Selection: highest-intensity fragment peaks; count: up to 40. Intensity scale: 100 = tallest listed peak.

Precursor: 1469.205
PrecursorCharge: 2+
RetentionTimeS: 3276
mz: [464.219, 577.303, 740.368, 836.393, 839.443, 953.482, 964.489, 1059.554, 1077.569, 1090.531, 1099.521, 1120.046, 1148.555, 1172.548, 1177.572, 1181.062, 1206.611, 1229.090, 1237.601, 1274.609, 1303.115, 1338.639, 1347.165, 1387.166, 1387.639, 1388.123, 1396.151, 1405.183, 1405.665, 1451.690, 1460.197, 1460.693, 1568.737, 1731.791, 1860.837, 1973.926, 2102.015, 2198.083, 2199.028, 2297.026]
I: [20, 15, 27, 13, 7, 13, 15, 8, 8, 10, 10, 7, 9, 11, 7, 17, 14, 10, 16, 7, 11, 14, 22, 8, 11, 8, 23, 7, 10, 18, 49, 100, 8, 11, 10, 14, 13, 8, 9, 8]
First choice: EDGNILGHKLEYNYNSHNVYIMADK (prob. 99%)
Formula: C129H193N35O42S; Calculated monoisotopic mass: 2936.3763 Da; Matched intensity: 89%; Taxon: Aequorea victoria; Neutral mass: 2936.395 Da; Stretches of unproven order: E1-D2, G3-L6, N13-N15
Explained peaks:
- 464.219: y4
- 577.303: y5
- 740.368: y6
- 836.393: b8
- 839.443: y7
- 953.482: y8
- 964.489: b9
- 1059.554: b10-18
- 1077.569: b10
- 1090.531: y9
- 1099.521: b19^2+
- 1120.046: y18^2+
- 1148.555: y19^2+
- 1172.548: b20-17^2+
- 1177.572: y10
- 1181.062: b20^2+
- 1206.611: b11
- 1229.090: b21-17^2+
- 1237.601: b21^2+
- 1274.609: y11-17
- 1303.115: b22^2+
- 1338.639: b23^2+
- 1347.165: y23^2+
- 1387.166: b24-18^2+
- 1387.639: b24-17^2+
- 1396.151: b24^2+
- 1460.197: prec-18^2+
- 1460.693: prec-17^2+
- 1568.737: y13
- 1731.791: y14
- 1860.837: y15
- 1973.926: y16
- 2102.015: y17

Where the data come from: Species: Homo sapiens. The study asks how tyrosine phosphorylation of RIPK1 regulates TNF-induced cell death and inflammation. For the proteomics part, Flag-tagged human RIPK1 was overexpressed in HEK293T cells and immunoprecipitated to identify associated proteins, including candidate kinases, by LC-MS/MS of excised gel bands. Recorded for this sample: strain: HEK293T; material: cells; genotype: overexpression of Flag-tagged human RIPK1; treatment: anti-Flag pull-down of Flag-RIPK1; extract: anti-Flag immunoprecipitate, in-gel tryptic digest. Proteins were proteolysed with trypsin. For these measurements the instrument was Orbitrap Fusion and fragmentation was done by HCD.